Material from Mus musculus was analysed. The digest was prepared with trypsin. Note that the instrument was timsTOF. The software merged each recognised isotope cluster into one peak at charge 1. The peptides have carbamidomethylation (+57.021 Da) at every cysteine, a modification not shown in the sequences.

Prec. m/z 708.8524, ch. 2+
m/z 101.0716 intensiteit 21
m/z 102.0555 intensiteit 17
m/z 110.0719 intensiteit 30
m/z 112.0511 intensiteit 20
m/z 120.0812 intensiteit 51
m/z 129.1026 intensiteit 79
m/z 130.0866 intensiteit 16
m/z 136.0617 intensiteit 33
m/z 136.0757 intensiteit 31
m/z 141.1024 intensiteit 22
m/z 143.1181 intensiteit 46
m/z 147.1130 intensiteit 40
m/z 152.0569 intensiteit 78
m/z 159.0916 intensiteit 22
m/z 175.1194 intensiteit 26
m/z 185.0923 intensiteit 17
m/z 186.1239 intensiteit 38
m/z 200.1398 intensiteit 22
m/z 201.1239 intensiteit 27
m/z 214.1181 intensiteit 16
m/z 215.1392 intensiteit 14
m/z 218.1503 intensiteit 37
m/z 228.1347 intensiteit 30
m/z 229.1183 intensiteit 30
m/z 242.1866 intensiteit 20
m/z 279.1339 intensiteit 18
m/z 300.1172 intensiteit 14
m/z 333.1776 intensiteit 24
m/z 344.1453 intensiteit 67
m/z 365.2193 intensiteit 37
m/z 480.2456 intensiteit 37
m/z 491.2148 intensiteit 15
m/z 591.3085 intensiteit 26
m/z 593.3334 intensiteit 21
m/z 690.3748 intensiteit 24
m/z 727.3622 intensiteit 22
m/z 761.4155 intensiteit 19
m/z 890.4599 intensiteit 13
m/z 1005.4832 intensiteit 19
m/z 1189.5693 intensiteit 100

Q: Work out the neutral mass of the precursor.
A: That works out to 1415.690 Da: (m/z − 1.00728) × 2.

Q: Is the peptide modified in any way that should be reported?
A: Negative.

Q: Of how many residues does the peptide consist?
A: It contains 13 residues.

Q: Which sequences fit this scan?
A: INPSDEAVSTEVR, very high, 99%

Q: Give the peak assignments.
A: [(102.0555, "immonium E"), (175.1194, "y1"), (200.1398, "a2"), (228.1347, "b2"), (300.1172, "internal PSD"), (591.3085, "y5"), (690.3748, "y6"), (761.4155, "y7"), (890.4599, "y8"), (1005.4832, "y9"), (1189.5693, "y11")]

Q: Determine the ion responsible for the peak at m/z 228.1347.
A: At m/z 228.1347 the ion is b2, which denotes the first 2 residues (IN), charge 1+.

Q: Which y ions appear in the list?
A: y1, y5, y6, y7, y8, y9 and y11.